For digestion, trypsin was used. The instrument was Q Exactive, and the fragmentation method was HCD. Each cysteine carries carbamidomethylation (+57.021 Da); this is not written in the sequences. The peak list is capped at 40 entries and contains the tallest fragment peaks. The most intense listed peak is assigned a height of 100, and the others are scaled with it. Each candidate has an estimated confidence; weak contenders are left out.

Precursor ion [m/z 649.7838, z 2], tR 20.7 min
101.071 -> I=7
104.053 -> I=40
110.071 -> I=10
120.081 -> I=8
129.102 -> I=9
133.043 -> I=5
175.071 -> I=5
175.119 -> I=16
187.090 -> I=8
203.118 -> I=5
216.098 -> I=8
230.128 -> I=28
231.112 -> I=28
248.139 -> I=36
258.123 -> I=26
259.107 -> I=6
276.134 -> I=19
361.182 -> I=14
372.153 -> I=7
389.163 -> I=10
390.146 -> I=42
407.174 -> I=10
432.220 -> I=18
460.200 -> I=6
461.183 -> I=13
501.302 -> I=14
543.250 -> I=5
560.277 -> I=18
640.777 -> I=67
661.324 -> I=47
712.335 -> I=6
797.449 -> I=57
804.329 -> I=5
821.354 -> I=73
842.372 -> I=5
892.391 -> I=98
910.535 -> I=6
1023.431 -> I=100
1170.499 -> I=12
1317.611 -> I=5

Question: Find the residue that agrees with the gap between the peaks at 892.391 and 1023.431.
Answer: The spacing of 131.040 matches methionine (M), whose residue mass is 131.040.

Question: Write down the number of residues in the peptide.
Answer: 11 residues long.

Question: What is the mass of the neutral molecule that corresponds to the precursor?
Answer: Multiplying (m/z − 1.00728) by 2 gives a neutral mass of 1297.553 Da.

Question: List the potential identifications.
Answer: QFMACTQAGER, probability 99%

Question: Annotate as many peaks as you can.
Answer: 1023.43 -> y9; 892.39 -> y8; 821.35 -> y7; 640.78 -> precursor-H2O 2+; 661.32 -> y6; 390.15 -> b3-NH3; 104.05 -> M immonium; 248.14 -> a2; 258.12 -> b2-H2O; 276.13 -> b2; 432.22 -> y4; 560.28 -> y5; 175.12 -> y1; 361.18 -> y3; 461.18 -> b4-NH3; 1170.50 -> y10; 407.17 -> b3; 389.16 -> b3-H2O; 120.08 -> F immonium; 101.07 -> a1; 259.11 -> b2-NH3; 460.20 -> b4-H2O; 804.33 -> y7-NH3; 133.04 -> C(cam) immonium; 543.25 -> y5-NH3

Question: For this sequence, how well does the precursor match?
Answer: The deviation from the calculated m/z of 649.7844 is -1.0 ppm.

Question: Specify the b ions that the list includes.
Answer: b2 and b3.

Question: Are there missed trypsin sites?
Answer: No site was missed.